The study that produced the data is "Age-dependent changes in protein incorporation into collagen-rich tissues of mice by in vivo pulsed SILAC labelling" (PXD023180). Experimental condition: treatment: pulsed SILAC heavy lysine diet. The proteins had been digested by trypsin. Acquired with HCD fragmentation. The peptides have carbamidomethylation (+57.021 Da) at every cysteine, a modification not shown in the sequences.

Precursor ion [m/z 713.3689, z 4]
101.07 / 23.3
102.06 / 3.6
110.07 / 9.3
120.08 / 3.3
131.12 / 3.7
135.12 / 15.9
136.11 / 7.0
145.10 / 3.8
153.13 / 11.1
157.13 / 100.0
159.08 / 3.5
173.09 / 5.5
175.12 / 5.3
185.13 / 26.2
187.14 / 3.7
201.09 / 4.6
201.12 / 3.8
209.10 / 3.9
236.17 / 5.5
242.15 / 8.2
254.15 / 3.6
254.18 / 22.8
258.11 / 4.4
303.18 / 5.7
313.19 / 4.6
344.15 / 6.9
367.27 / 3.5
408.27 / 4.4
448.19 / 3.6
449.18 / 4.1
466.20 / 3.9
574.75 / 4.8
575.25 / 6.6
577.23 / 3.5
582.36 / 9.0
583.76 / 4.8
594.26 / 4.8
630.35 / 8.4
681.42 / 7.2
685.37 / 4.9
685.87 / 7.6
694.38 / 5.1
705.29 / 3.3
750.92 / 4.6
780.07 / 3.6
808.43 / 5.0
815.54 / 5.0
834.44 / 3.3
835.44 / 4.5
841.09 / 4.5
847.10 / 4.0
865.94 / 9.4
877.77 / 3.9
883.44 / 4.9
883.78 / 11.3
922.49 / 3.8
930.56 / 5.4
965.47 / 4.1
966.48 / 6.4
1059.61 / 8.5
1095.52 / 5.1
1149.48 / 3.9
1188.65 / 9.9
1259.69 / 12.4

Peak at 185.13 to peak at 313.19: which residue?
A difference of 128.06 is observed; it matches glutamine (Q), residue mass 128.06.

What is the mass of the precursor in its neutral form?
2849.446 Da, the result of (m/z minus 1.00728) times 4.

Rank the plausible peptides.
1. ALQEAHQQTLDDLQAEEDK[+6.0201]VNTLTK[+6.0201] | 99%

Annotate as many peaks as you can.
101.07 [immonium Q]; 102.06 [immonium E]; 110.07 [immonium H]; 135.12 [y1-H2O]; 136.11 [y1-NH3]; 153.13 [y1]; 157.13 [a2]; 173.09 [int. EA-CO]; 185.13 [b2]; 201.09 [int. EA]; 209.10 [int. AH]; 236.17 [y2-H2O]; 242.15 [int. LQ]; 254.18 [y2]; 258.11 [int. QE]; 313.19 [b3]; 344.15 [int. LDD]; 367.27 [y3]; 408.27 [y7(2+)]; 466.20 [int. QEAH]; 582.36 [y5]; 630.35 [y11(2+)]; 681.42 [y6]; 685.37 [y12-H2O(2+)]; 685.87 [y12-NH3(2+)]; 694.38 [y12(2+)]; 750.92 [y13(2+)]; 780.07 [y20(3+)]; 808.43 [y14(2+)]; 815.54 [y7]; 865.94 [y15(2+)]; 922.49 [y16(2+)]; 930.56 [y8]; 1059.61 [y9]; 1188.65 [y10]; 1259.69 [y11]

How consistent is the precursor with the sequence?
We calculate m/z 713.3684, so the error is +0.7 ppm.

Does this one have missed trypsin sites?
Count: 0.

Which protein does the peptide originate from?
Myosin-2 (Myh2, G3UW82), residues 1005 to 1029 (not unique: other genes encoding it, 3).